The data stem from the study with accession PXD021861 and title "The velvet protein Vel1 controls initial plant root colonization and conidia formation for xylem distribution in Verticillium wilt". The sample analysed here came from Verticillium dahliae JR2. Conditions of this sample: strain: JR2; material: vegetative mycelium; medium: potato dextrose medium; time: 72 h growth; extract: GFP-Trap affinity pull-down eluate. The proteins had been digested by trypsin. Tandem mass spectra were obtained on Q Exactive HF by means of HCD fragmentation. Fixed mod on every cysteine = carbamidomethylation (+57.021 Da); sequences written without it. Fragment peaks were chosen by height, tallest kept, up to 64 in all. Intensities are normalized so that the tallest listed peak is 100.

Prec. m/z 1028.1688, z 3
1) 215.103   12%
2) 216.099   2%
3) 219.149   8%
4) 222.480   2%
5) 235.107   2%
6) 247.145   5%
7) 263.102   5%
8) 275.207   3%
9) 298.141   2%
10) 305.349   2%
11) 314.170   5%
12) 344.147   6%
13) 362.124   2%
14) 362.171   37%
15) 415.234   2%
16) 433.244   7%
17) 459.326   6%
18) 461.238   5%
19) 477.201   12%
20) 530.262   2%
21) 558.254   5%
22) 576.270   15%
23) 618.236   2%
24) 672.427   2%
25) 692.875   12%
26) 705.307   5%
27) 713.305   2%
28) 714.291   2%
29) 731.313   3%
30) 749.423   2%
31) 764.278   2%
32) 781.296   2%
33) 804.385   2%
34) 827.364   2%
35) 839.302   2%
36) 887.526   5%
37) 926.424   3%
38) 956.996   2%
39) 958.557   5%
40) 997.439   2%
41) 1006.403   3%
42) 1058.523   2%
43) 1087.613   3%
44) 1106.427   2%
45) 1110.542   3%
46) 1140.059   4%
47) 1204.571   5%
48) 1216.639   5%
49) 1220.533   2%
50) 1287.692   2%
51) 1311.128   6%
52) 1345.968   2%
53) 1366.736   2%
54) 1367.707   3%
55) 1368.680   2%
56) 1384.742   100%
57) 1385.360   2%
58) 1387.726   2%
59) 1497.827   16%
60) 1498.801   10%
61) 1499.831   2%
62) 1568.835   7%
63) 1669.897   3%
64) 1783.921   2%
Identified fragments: y13 = 1384.742, b3 = 362.171, y14 = 1497.827, b5 = 576.270, b2 = 215.103, int DFVD = 477.201, y13²⁺ = 692.875, int FV-CO = 219.149, y15 = 1568.835, a4 = 433.244, y4 = 459.326, int DVE = 344.147, int DF = 263.102, int VDV = 314.170, y9 = 958.557, y11 = 1216.639, y22²⁺ = 1204.571, b4 = 461.238, b5-H2O = 558.254, int FV = 247.145, y8 = 887.526, y21²⁺ = 1140.059, y16 = 1669.897, y10 = 1087.613, y2 = 275.207, y13-NH3 = 1367.707, int SQ = 216.099, y20²⁺ = 1058.523, y12 = 1287.692, int PAE = 298.141, y13-H2O = 1366.736, y14²⁺ = 749.423, int DF-CO = 235.107, y6 = 672.427, b7 = 804.385
Putative IDs:
* VDFVDVEYSDEN[Deamidated]TALPAEEASQNVALKK 0.70
* VDFVDVEYSDENTALPAEEASQNVALKK via the M+1 peak 0.10
* another sequence or form 0.20
Neutral mass: 3081.485 Da